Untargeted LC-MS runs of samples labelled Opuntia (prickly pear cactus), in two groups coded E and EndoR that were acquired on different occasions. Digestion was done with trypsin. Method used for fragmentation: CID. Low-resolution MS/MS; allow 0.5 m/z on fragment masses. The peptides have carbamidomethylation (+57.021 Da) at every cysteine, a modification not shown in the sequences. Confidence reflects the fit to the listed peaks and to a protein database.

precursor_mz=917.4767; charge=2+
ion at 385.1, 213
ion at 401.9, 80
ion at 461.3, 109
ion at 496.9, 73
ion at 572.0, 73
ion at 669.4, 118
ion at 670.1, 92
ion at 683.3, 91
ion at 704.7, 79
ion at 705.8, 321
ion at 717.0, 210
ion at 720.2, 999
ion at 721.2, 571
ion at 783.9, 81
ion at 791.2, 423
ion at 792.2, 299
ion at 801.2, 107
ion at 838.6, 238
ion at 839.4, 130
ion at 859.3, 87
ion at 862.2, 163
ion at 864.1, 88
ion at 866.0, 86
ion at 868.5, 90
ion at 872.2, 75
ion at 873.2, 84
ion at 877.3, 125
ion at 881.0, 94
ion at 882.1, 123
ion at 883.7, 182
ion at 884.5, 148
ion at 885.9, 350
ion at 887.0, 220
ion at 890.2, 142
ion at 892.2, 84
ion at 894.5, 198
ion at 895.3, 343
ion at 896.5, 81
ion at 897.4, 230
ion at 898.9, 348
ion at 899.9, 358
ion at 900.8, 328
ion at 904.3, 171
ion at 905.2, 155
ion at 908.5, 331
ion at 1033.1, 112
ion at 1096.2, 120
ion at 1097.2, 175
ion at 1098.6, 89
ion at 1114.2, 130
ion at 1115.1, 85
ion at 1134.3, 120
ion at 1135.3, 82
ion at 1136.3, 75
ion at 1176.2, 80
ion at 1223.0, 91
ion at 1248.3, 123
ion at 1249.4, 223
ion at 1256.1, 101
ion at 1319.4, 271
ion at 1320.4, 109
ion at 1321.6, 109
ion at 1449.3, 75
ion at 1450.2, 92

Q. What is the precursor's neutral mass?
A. The calculation (m/z − 1.00728) × 2 returns 1832.939 Da.

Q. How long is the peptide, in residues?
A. 17 residues in total.

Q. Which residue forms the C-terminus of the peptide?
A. Arginine, written R.

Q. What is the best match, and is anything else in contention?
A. SAQDIANTELAPTHPIR, near certain

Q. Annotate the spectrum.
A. y(3) = 385.1 | y(6) = 720.2 | y(7) = 791.2 | y(8) = 904.3 | b(4) = 401.9 | b(8) = 801.2 | b(11) = 1114.2 | b(5)-H2O = 496.9 | precursor-H2O++ = 908.5 | y(6) 13C = 721.2 | b(11) 13C = 1115.1